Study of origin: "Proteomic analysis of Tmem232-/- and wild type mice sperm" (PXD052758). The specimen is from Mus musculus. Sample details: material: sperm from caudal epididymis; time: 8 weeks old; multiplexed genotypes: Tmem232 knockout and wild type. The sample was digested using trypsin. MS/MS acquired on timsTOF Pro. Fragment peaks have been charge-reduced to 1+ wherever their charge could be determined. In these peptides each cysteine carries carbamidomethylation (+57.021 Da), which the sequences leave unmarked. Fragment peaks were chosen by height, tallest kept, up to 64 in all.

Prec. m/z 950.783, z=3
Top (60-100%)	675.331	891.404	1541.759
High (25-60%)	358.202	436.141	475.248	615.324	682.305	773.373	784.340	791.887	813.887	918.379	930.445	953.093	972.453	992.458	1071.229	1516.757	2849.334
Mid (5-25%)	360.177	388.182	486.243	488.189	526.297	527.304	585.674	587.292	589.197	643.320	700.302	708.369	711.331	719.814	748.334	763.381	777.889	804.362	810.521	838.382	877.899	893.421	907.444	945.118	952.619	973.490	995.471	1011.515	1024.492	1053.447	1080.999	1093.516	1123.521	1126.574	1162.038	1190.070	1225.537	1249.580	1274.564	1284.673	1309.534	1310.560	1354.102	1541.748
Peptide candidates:
#1 TKQPANMILETGQESETTSEEAGDVGK (99%)
Modified residues: none
Calculated mass: 2849.3237 Da
Bond coverage: 13 of 26
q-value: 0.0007
Protein's organism: Mus musculus
Observed mass: 2849.327 Da
Stretches of unproven order: T1-Q3, P4-A5, N6-E10, T11-G12, S15-E16, E21-A22, G23-D24, V25-K27
Peak assignments: b3 at 358.20 | y5 at 475.25 | b5 at 526.30 | y7 at 675.33 | y14++ at 719.81 | y8 at 804.36 | y9 at 891.40 | y18-H2O++ at 918.38 | parent-NH3+++ at 945.12 | y10 at 992.46 | y11 at 1093.52 | b10 at 1126.57 | b24++ at 1274.56 | b12 at 1284.67 | b14 at 1541.76